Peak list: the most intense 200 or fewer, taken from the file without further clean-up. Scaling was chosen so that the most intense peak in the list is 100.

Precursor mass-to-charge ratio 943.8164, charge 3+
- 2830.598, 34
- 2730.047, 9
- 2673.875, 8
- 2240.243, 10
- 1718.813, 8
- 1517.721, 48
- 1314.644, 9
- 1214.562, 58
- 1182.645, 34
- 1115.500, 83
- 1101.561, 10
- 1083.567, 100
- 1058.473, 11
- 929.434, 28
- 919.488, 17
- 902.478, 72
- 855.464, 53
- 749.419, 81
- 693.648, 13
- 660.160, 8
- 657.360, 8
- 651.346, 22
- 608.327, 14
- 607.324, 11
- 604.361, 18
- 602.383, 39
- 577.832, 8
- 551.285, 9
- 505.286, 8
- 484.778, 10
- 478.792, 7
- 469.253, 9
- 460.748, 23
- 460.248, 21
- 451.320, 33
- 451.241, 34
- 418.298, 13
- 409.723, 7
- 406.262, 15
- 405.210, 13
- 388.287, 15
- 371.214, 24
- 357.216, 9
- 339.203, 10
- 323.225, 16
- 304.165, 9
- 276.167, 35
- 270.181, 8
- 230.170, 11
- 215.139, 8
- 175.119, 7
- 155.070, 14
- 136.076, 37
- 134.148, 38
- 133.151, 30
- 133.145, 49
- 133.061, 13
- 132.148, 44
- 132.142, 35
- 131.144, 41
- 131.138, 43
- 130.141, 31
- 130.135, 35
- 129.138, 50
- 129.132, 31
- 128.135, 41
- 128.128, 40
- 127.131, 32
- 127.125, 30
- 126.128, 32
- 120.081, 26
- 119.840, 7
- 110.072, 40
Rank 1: (tmtpro)-TPVM(ox)STYLVGFVVGEYDFVETR
Estimated probability: 0.99
Competing matches: n/a
Molecular formula: C124[13C]7H198N26[15N]2O39S
Mass error: +0.2 ppm
Bonds covered: 12 of 21
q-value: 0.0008
Protein match: Aminopeptidase (NPEPPS, A0A9F2KV83)
Position in protein: 194-215
Neutral mass: 2828.427 Da
Order taken from the database: P2-V3, S5-V9, G10-V12, Y16-D17, F18-V19
Explained peaks: 1115.50 y9+, 749.42 b4+, 1214.56 y10+, 129.14 reporter, 133.15 reporter, 1517.72 y13+, 132.15 reporter, 131.14 reporter, 128.14 reporter, 131.14 reporter, 128.13 reporter, 602.38 b3+, 134.15 reporter, 136.08 immonium Y, 276.17 y2+, 132.14 reporter, 130.14 reporter, 126.13 reporter, 127.13 reporter, 129.13 reporter, 130.14 reporter, 127.13 reporter, 133.15 reporter, 929.43 y7+, 120.08 immonium F, 651.35 y5+, 919.49 b6-H2O+, 406.26 b1+, 405.21 y3+, 1058.47 y8+, 304.17 internal VGF, 270.18 internal LVG, 175.12 y1+

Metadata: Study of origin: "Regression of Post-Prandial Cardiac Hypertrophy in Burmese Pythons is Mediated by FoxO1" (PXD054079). Source species: Python bivittatus. Conditions of this sample: material: heart ventricle tissue; mixed: pooled feeding timepoints (TMT multiplex). For digestion, trypsin was used. Recorded on Q Exactive HF-X. Charge deconvolution was applied to those fragments whose charge was readable.